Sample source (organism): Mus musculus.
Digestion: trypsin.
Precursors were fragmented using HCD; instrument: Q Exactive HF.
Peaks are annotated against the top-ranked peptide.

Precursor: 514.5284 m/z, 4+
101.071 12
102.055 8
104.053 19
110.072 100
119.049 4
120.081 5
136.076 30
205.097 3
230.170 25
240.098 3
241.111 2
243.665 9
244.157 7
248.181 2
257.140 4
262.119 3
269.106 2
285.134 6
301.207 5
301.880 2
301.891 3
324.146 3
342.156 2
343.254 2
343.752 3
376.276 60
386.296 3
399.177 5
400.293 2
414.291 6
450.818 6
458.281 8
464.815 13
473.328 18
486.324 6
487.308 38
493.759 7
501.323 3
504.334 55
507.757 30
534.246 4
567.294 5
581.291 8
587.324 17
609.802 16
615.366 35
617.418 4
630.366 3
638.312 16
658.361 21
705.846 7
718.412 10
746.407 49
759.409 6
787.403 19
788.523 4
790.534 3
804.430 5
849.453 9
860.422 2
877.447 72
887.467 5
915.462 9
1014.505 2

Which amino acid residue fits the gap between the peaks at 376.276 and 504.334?
The gap equals 128.058 and corresponds to glutamine (Q), which has a residue mass of 128.059.

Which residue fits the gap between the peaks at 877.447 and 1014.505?
Peak-to-peak difference 137.058; matches histidine (H), residue mass 137.059.

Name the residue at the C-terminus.
That is lysine (K).

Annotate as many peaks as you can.
101.071,Q immonium
104.053,M immonium
110.072,H immonium
120.081,F immonium
136.076,Y immonium
205.097,internal-FG
230.170,tag ion
241.111,internal-MH-CO
244.157,y2-NH3(2+)
257.140,internal-HF-CO
262.119,internal-FGG
269.106,internal-MH
285.134,internal-HF
301.207,b1
342.156,internal-HFG
376.276,y1
386.296,a2
399.177,internal-HFGG
414.291,b2
473.328,a3
486.324,y2-H2O
487.308,y2-NH3
501.323,b3
504.334,y2
507.757,b7(2+)
581.291,b8(2+)
609.802,b9(2+)
615.366,b4
617.418,y3
638.312,b10(2+)
718.412,a5
746.407,b5
849.453,a6
860.422,b6-NH3
877.447,b6
1014.505,b7

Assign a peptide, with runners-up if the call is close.
[+229.1629]-ALSNMMHFGGYIQK[+229.1629], 99%